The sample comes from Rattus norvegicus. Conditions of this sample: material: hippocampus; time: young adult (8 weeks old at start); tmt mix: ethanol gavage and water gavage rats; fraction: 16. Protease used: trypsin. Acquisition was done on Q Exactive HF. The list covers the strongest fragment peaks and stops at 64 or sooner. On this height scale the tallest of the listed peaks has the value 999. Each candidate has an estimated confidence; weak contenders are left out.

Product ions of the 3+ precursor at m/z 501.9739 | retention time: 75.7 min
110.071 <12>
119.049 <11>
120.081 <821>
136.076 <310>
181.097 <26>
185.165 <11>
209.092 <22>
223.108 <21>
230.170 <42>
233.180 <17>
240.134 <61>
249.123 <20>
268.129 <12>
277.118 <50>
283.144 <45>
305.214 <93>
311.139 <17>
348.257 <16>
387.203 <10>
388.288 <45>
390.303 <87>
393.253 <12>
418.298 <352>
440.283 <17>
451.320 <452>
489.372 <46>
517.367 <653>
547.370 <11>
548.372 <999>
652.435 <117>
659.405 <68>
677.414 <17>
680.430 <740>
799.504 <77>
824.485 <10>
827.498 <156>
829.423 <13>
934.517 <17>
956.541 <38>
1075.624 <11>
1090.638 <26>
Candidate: [TMTpro]-LVYFEPK[TMTpro] (prob. 0.99)
Modifications: a TMTpro tag on the N-terminus and a TMTpro tag on K7
Precursor mass error: +0.3 ppm
Precursor neutral mass: 1502.900 Da
Residues whose order the peaks leave open: none
Interpreted peaks: 120.081 imm. F | 136.076 imm. Y | 249.123 FE-CO internal | 277.118 FE internal | 283.144 YF-CO internal | 305.214 whole tag | 311.139 YF internal | 390.303 a_1 | 418.298 b_1 | 451.320 y_1 | 489.372 a_2 | 517.367 b_2 | 548.372 y_2 | 652.435 a_3 | 659.405 y_3-H2O | 677.414 y_3 | 680.430 b_3 | 799.504 a_4 | 824.485 y_4 | 827.498 b_4 | 956.541 b_5